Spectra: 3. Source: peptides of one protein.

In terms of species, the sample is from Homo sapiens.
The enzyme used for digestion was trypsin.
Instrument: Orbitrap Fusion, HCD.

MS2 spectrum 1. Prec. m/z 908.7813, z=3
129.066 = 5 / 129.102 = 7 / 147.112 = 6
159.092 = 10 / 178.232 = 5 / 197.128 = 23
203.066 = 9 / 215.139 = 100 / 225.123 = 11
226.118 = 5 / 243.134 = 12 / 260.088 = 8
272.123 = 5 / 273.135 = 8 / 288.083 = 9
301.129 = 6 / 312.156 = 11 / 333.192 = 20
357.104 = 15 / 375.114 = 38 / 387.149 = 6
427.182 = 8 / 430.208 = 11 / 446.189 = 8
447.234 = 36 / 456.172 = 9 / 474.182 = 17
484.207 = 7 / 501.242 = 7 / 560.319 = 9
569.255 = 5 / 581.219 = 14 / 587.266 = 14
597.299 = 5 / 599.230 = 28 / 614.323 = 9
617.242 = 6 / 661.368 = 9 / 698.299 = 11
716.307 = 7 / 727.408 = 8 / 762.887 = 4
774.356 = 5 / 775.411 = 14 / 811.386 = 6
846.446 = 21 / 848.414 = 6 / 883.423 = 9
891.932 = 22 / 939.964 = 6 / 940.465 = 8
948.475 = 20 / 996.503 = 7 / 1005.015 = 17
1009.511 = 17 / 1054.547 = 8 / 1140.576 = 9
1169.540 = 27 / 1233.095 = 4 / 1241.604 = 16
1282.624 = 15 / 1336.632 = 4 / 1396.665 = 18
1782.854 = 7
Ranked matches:
- EISDGDVIISGNKNLC(cam)YANTINWK: confident, 99%
Fragment ions:
215.139  a2
375.114  int. SDGD
447.234  y3
599.230  b6-18
1169.540  y9
891.932  y15(2+)
846.446  y7
333.192  y2
948.475  y16(2+)
1396.665  y11
1005.015  y17(2+)
1009.511  y8
1241.604  y22(2+)
1282.624  y10
775.411  y6
243.134  b2
225.123  b2-18
698.299  b7-18
430.208  y3-17
312.156  b3-18
159.092  imm(W)
661.368  y5
288.083  int. DGD
560.319  y4
203.066  int. SD
1140.576  y20(2+)
883.423  y15-17(2+)
260.088  int. SDG
273.135  int. NW-28
427.182  b4-18
1054.547  y18(2+)
996.503  y17-17(2+)
484.207  b5-18
1782.854  y15
129.102  y1-18
716.307  b7
387.149  int. DGDV
811.386  b8-18
617.242  b6
147.112  y1
848.414  y14(2+)
301.129  int. NW
272.123  int. GDV
1233.095  y22-17(2+)
762.887  y12(2+)

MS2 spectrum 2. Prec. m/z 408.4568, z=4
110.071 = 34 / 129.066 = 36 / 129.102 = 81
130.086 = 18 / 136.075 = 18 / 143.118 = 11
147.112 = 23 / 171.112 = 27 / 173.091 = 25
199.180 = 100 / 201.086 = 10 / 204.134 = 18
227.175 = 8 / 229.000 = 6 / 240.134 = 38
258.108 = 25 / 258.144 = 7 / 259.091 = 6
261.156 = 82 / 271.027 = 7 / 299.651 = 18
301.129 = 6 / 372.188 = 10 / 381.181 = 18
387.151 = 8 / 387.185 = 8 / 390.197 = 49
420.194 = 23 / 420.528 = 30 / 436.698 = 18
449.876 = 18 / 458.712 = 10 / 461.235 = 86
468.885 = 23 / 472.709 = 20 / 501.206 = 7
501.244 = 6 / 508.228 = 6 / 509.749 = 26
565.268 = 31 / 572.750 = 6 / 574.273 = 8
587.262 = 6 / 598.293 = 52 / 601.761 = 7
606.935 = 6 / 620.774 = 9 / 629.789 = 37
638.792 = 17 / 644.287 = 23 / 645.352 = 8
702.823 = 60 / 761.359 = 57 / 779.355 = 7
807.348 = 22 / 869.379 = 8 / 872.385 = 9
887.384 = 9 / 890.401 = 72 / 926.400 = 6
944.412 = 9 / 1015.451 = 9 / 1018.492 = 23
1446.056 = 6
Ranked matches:
- LLGAEEKEYHAEGGK: confident, 99%
Fragment ions:
199.180  a2
461.235  y5
261.156  y3
129.102  y1-18
890.401  y8
702.823  y13(2+)
761.359  y7
598.293  y6
390.197  y4
240.134  int. EK-18
629.789  y11-18(2+)
129.066  int. GA
110.071  imm(H)
565.268  y10-18(2+)
171.112  int. LG
509.749  y9(2+)
173.091  int. AE-28
258.108  int. GAE
1018.492  y9
468.885  y13(3+)
147.112  y1
381.181  y7(2+)
130.086  y1-17
136.075  imm(Y)
204.134  y2
436.698  y8-18(2+)
449.876  y12(3+)
299.651  y6(2+)
638.792  y11(2+)
143.118  int. LG-28
201.086  int. AE
372.188  y4-18
872.385  y8-18
227.175  b2
574.273  y10(2+)
387.151  int. GAEE
387.185  int. EEK
501.206  int. EYHA
258.144  int. EK
301.129  int. YH
259.091  int. EE

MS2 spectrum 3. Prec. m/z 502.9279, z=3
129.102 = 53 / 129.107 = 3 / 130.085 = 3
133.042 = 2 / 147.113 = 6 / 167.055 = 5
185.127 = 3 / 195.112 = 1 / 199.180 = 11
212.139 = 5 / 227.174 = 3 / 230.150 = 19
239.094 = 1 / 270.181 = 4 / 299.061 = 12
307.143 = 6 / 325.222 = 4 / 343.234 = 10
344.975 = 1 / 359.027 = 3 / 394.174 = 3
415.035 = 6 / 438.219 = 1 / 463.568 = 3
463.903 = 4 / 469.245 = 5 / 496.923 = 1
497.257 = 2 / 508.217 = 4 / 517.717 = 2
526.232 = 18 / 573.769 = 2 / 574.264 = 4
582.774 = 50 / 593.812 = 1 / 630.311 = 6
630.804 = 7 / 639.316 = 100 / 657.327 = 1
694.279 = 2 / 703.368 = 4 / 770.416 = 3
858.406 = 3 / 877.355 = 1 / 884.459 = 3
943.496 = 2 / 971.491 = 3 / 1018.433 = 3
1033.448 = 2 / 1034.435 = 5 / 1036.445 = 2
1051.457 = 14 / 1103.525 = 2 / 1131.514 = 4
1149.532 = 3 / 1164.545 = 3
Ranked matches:
- TKIISNRGENSC(cam)K: confident, 99%
Fragment ions:
639.316  y11(2+)
129.102  y1-18
582.774  y10(2+)
230.150  b2
526.232  y9(2+)
1051.457  y9
199.180  int. II-28
343.234  b3
630.804  y11-17(2+)
147.113  y1
630.311  y11-18(2+)
307.143  y2
212.139  b2-18
1034.435  y9-17
469.245  y12(3+)
574.264  y10-17(2+)
325.222  b3-18
703.368  y12(2+)
508.217  y4
1164.545  y10
227.174  int. II
130.085  y1-17
394.174  y3
497.257  p-17(3+)
133.042  imm(C(cam))
694.279  y6
517.717  y9-17(2+)
573.769  y10-18(2+)
1033.448  y9-18
496.923  p-18(3+)

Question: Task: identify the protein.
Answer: Epidermal growth factor receptor (EGFR, P00533).

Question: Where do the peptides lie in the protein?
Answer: EISDGDVIISGNKNLCYANTINWK (455-478), TKIISNRGENSCK (488-500), LLGAEEKEYHAEGGK (861-875).

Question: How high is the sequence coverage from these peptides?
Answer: covered=52; length=1210 residues; coverage=4%